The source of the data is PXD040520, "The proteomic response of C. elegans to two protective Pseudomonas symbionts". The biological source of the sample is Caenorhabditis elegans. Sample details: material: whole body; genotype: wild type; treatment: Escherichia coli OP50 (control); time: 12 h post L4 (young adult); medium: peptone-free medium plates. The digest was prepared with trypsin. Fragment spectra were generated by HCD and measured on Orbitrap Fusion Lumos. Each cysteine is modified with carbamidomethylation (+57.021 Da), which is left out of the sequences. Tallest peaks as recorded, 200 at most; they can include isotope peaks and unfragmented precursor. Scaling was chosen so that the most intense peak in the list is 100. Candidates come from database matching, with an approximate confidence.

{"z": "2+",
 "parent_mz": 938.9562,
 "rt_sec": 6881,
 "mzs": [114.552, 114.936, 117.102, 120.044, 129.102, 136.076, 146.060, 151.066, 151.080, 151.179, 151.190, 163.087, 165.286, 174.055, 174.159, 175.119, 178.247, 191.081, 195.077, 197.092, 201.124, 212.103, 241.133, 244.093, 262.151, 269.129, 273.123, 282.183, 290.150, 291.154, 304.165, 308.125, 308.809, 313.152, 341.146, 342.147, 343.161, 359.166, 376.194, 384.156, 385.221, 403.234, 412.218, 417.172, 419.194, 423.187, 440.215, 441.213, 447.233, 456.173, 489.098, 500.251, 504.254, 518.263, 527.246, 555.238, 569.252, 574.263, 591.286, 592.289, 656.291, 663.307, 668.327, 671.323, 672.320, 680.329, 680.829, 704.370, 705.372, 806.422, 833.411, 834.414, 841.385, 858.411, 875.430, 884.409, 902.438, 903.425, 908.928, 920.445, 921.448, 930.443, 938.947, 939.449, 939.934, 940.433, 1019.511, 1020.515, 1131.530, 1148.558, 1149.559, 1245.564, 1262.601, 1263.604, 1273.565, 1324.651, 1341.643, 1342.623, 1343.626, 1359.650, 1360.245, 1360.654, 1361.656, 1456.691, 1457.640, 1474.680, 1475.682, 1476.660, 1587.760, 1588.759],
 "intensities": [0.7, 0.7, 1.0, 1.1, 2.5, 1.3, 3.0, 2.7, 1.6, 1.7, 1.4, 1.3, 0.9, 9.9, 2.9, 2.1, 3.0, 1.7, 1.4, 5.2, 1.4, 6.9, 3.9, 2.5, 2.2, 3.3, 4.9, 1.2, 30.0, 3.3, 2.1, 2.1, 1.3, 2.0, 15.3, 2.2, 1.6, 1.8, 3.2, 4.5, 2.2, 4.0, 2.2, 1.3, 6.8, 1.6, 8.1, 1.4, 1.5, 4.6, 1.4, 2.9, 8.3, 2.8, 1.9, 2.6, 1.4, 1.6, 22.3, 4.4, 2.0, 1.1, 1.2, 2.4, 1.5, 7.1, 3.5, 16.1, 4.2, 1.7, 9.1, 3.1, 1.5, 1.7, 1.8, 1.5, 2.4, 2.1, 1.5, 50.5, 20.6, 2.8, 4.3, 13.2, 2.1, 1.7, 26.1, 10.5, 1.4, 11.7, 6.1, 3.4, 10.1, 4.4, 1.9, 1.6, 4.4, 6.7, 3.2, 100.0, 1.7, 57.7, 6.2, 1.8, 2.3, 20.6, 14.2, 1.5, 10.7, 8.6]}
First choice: VW[+3.9949]LDPNEVSEISGANSR
Chance of being right: 0.85
Theoretical neutral mass: 1875.8963 Da; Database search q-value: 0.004; Neutral mass: 1875.898 Da; Stretches of unproven order: V1-W2
Identified fragments:
ion	m/z
y1	175.119
internal IS	201.124
internal PN	212.103
internal NE	244.093
y2	262.151
b2	290.150
b2 13C	291.154
internal W[+3.9949]L	304.165
internal PNE	341.146
internal PNE 13C	342.147
internal NEV	343.161
y3-NH3	359.166
y3	376.194
b3-H2O	385.221
b3	403.234
internal W[+3.9949]LD	419.194
internal LDPN	440.215
y4	447.233
internal DPNE	456.173
b4-H2O	500.251
y5	504.254
b4	518.263
internal PNEVS	527.246
y6-NH3	574.263
y6	591.286
y6 13C	592.289
internal PNEVSE	656.291
y13-H2O 2+	671.323
y13 2+	680.329
y13 2+ 13C	680.829
y7	704.370
y7 13C	705.372
y8	833.411
y8 13C	834.414
y9-H2O	902.438
y9-NH3	903.425
y9	920.445
y9 13C	921.448
precursor-NH3 2+	930.443
y10	1019.511
y10 13C	1020.515
y11-NH3	1131.530
y11	1148.558
y11 13C	1149.559
y12-NH3	1245.564
y12	1262.601
y12 13C	1263.604
y13-H2O	1341.643
y13-NH3	1342.623
y13-NH3 13C	1343.626
y13	1359.650
y13 13C	1360.654
y13 13C2	1361.656
y14-NH3	1457.640
y14	1474.680
y14 13C	1475.682
y15	1587.760
y15 13C	1588.759